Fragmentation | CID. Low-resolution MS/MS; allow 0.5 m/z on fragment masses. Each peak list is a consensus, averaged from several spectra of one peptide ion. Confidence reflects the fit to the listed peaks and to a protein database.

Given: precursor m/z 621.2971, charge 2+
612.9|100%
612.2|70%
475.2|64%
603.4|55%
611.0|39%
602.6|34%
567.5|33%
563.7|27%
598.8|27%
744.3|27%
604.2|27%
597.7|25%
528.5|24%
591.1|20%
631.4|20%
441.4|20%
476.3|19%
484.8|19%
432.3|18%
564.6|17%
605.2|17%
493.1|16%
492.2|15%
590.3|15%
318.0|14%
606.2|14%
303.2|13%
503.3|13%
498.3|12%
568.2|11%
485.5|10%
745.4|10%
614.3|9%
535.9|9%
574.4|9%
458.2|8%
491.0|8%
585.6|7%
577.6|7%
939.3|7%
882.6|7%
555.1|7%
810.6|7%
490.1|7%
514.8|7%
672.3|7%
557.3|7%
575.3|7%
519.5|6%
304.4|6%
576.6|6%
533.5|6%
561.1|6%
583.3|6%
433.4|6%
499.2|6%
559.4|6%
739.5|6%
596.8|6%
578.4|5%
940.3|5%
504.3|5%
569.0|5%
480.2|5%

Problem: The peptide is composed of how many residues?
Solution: 11 residues in total.

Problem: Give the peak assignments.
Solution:
y2	303.2
y3	432.3
y4	503.3
y5	631.4
y6	744.3
y7^2	441.4
y8^2	484.8
y9^2	528.5
y10^2	563.7
b5	498.3
b7	739.5
b9	939.3
y5-17	614.3
b5-18	480.2
a6	583.3
p-18^2	612.2
y3 isotope	433.4
y4 isotope	504.3
y6 isotope	745.4
b9 isotope	940.3

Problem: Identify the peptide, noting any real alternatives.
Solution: DASSHLQAEQR, 99%